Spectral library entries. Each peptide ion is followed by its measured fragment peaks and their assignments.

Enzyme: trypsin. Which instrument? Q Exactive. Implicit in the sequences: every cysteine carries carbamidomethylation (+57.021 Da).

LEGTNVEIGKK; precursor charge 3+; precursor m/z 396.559
84.044;97 <imm E-H2O>
84.081;209 <imm K-NH3>
86.096;999 <imm L/I>
87.055;66 <imm N>
88.039;63
101.071;51
102.055;123 <imm E>
110.071;50
120.081;175
129.102;293 <y1-H2O>
130.086;105 <y1-NH3>
131.081;38
136.076;189
141.066;34
147.113;189 <y1>
173.128;48
175.119;72
183.113;52
185.165;34
186.123;117
197.128;121
200.139;144
201.123;49
215.139;178 <a2>
228.134;36
243.133;54 <b2>
244.213;89
253.100;129
257.161;32
258.144;61
292.129;42
332.228;56 <y3>
363.186;34
438.236;70
445.312;70 <y4>
450.217;64
551.319;49
556.345;36 <y5-H2O>
563.302;75
574.356;63 <y5>
Match confidence: 99%

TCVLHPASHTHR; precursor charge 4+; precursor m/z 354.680
101.071;53
106.032;24
110.072;999 <imm H>
117.091;24
119.074;27
119.082;160
120.081;64
129.103;56
133.043;71 <imm C(cam)>
134.060;26
135.068;45
136.076;51
139.021;54
141.103;108 <int(PA-CO)>
145.097;23
166.032;25
166.061;68
169.098;61 <int(PA)>
175.120;226 <y1>
185.165;51
193.098;94
215.087;23
223.156;68 <int(LH-CO)>
232.112;169 <int(CV-CO)>
234.124;66
235.120;26 <int(HP)>
251.151;149 <int(LH)>
260.107;38 <int(CV)>
262.086;50 <b2>
285.010;53
287.073;25
291.093;66
294.005;79
304.101;86
312.178;63 <y2>
413.227;109 <y3>
637.321;90 <y5>
708.354;70 <b6>
787.399;25 <y7-H2O>
805.410;152 <y7>
Match confidence: 99%